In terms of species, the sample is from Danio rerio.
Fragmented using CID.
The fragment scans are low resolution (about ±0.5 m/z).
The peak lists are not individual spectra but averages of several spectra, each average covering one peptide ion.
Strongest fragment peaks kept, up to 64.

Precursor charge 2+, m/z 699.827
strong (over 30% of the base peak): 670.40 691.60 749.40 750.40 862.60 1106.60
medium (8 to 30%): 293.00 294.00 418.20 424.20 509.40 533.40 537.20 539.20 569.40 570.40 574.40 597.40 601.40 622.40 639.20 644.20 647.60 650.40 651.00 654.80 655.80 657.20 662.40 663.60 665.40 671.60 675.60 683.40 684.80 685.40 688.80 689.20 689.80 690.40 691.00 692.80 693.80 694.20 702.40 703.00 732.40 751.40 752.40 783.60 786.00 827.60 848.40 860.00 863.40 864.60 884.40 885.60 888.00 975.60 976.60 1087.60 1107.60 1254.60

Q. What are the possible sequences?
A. YEMILSEDDGVK (prob. 0.99)

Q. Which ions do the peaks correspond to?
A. 418.20 (y4), 533.40 (y5), 662.40 (y6), 749.40 (y7), 862.60 (y8), 975.60 (y9), 1106.60 (y10), 424.20 (b3), 537.20 (b4), 650.40 (b5), 732.40 (y7-NH3), 848.40 (b7-H2O), 509.40 (a4), 622.40 (a5), 691.00 (precursor-H2O^2+), 663.60 (y6 isotope), 750.40 (y7 isotope), 863.40 (y8 isotope), 976.60 (y9 isotope), 1107.60 (y10 isotope)